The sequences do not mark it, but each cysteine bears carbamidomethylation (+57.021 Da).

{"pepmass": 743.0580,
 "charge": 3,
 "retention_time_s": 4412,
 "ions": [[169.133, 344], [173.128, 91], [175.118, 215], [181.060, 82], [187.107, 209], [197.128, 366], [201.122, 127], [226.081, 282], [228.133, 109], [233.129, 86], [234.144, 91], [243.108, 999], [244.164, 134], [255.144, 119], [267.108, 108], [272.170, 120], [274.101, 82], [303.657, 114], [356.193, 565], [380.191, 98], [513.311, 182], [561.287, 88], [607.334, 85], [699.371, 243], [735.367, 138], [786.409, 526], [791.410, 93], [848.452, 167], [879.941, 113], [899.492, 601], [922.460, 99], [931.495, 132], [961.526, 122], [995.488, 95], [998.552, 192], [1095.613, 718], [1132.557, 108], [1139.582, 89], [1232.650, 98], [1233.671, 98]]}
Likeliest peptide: NQLIHELM(ox)HPVLSGELQPR (confidence 0.99)
PTMs: oxidation on M8
Elemental formula: C97H159N29O29S
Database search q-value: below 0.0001
Organism: Homo sapiens
Order not shown by the fragments: N1-Q2, H5-E6, G14-E15, L16-Q17
Matched peaks:
169.13,internal PV-CO
173.13,internal LS-CO
175.12,y1
197.13,internal PV
201.12,internal LS
226.08,b2-NH3
243.11,b2
255.14,y2-NH3
267.11,internal HE
272.17,y2
274.10,internal SGE
356.19,b3
380.19,internal IHE
513.31,y4
699.37,y6
735.37,b6
786.41,y7
848.45,b7
879.94,y15 2+
899.49,y8
931.50,b8-CH4SO
995.49,b8
998.55,y9
1095.61,y10
1132.56,b9
1232.65,y11

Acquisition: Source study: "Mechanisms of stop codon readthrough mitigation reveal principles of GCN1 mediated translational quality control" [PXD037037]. Organisms in this study: Caenorhabditis elegans and Homo sapiens. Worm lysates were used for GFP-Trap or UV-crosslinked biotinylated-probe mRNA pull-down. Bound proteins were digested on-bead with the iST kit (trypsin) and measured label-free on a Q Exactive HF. The protease here was trypsin. Mass spectrometer Q Exactive HF, fragmentation HCD.